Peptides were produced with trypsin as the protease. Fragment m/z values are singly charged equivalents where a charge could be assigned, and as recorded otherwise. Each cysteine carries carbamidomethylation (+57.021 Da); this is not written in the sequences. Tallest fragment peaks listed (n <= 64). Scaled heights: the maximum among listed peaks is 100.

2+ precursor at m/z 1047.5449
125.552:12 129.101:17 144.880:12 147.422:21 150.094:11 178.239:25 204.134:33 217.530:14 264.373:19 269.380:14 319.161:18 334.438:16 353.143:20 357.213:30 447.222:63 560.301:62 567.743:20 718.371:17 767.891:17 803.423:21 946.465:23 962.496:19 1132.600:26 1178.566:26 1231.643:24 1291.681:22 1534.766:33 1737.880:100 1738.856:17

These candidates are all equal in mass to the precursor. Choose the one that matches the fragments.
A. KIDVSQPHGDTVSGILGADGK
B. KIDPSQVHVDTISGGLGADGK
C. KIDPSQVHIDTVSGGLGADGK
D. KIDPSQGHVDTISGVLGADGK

The answer is D, KIDPSQGHVDTISGVLGADGK.

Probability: 0.99
Peak assignments: 1737.880 -> y18, 447.222 -> y5, 560.301 -> y6, 204.134 -> y2, 1534.766 -> b15, 357.213 -> b3, 1132.600 -> y12, 1178.566 -> b11, 1231.643 -> y13, 1291.681 -> b12, 803.423 -> y9, 962.496 -> b9, 319.161 -> y3, 767.891 -> b15(2+), 129.101 -> y1-H2O, 718.371 -> b14(2+)